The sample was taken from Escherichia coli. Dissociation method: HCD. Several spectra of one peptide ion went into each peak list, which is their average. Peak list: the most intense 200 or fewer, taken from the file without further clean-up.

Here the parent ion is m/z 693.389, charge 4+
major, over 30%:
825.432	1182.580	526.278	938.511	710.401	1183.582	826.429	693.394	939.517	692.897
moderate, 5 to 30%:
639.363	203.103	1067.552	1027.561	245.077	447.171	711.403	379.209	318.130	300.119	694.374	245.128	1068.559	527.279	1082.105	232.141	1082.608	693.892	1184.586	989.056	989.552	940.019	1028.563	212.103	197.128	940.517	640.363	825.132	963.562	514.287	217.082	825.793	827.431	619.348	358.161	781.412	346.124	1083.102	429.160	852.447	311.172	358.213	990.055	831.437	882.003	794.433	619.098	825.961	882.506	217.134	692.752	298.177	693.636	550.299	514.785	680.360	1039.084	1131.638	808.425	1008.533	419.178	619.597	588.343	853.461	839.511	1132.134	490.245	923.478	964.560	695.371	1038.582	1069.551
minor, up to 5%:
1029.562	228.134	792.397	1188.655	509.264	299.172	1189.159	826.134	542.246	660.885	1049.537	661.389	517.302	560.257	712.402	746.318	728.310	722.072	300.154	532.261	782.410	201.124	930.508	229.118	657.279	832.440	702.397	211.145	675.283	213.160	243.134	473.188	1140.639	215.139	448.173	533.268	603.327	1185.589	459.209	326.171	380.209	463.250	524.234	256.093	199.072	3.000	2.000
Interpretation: VPTPNVSVVDLTVRLEKAATYEQIK (99%)
PTMs: none | Elemental formula: C124H208N32O39 | Calculated mass: 2769.5276 Da | Intensity explained: 21% | Bond coverage: 13 of 24 | Protein: Glyceraldehyde-3-phosphate dehydrogenase A (gapA, P0A9B2) | Order taken from the database: V1-P2, V9-D10, L11-K17, E22-K25
Interpreted peaks: b2 at 197.128, b3 at 298.177, internal-PNV at 311.172, b5 at 509.264, y4 at 517.302, y15^3 at 588.343, y22^4 at 619.098, y22^4+i at 619.348, y22^4+2i at 619.597, y5 at 680.360, parent^4 at 693.394, parent^4+i at 693.636, parent^4+2i at 693.892, y6 at 781.412, y6+i at 782.410, b8 at 794.433, y22^3 at 825.132, y7 at 852.447, y7+i at 853.461, y15^2 at 882.003, y15^2+i at 882.506, y8 at 923.478, y16-H2O^2 at 930.508, y17^2 at 989.056, y17^2+i at 989.552, y17^2+2i at 990.055, b10 at 1008.533, y18^2 at 1038.582, y18^2+i at 1039.084, y19^2 at 1082.105, y19^2+i at 1082.608, y19^2+2i at 1083.102, y20^2 at 1131.638, y20^2+i at 1132.134, y21^2 at 1188.655, y21^2+i at 1189.159